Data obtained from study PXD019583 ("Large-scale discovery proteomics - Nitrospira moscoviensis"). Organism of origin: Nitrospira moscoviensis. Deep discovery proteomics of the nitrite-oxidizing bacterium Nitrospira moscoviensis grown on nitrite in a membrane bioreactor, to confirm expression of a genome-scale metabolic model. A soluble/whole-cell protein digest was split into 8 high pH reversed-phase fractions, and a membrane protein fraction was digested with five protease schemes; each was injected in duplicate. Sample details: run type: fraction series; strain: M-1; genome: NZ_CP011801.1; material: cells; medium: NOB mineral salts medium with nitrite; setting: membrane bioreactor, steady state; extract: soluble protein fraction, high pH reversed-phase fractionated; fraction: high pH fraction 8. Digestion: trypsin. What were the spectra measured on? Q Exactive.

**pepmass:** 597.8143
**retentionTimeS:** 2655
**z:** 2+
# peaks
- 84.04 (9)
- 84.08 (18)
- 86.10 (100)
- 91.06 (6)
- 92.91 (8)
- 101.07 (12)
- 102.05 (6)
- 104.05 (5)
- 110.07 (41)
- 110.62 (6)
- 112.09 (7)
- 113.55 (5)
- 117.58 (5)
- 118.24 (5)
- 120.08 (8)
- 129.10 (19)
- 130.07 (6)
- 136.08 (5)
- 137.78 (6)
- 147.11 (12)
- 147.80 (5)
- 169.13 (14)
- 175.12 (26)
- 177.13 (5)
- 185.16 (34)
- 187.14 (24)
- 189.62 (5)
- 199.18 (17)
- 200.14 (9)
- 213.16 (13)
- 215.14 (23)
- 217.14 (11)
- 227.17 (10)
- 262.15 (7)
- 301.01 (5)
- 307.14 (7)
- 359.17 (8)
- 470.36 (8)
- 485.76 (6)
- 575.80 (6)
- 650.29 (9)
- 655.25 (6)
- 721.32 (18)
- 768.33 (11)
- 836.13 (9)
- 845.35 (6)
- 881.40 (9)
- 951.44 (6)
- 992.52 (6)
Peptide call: TLVLIC(+57.02)TSC(+57.02)K [near certain]
PTMs: carbamidomethylation on C6 and carbamidomethylation on C9; Theoretical neutral mass: 1193.6148 Da; Mass error: -0.6 ppm; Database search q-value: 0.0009; Protein: Uncharacterized protein (NITMOv2_0582, A0A0K2G7T6); Location: 32-41; Species: Nitrospira moscoviensis; Precursor neutral mass: 1193.614 Da; Residues the ladder does not order: T1-L2, V3-L4, C6-S8
Matched peaks:
| m/z | ion |
|---|---|
| 84.08 | immonium K-17 |
| 86.10 | immonium L/I |
| 129.10 | y1-18 |
| 147.11 | y1 |
| 187.14 | a2 |
| 215.14 | b2 |
| 307.14 | y2 |
| 655.25 | y5 |
| 768.33 | y6 |